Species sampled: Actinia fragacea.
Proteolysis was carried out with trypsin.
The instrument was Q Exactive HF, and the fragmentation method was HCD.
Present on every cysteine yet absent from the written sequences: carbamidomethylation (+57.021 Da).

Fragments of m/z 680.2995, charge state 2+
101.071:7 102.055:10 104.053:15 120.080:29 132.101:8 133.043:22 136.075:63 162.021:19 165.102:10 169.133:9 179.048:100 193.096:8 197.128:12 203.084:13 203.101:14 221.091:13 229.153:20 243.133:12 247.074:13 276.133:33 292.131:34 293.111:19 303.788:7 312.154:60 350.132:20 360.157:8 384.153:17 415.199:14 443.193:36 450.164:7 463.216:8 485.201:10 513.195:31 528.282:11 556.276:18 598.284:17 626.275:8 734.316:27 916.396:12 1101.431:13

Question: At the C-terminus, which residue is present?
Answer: C = cysteine.

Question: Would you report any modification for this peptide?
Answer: No, nothing to report.

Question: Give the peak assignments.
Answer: 179.048 (y1); 292.131 (y2); 734.316 (y6); 221.091 (b2); 384.153 (b3); 513.195 (b4); 626.275 (b5); 193.096 (a2); 485.201 (a4); 598.284 (a5); 169.133 (internal PV-CO); 197.128 (internal PV); 243.133 (internal EI); 247.074 (internal DM); 293.111 (internal YE); 312.154 (internal PVD); 350.132 (internal GYE); 360.157 (internal DML); 443.193 (internal PVDM); 463.216 (internal GYEI); 556.276 (internal PVDML); 102.055 (Imm-E); 104.053 (Imm-M); 133.043 (Imm-C(cam)); 136.075 (Imm-Y)

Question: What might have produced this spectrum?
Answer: YGYEIPVDMLC [0.99]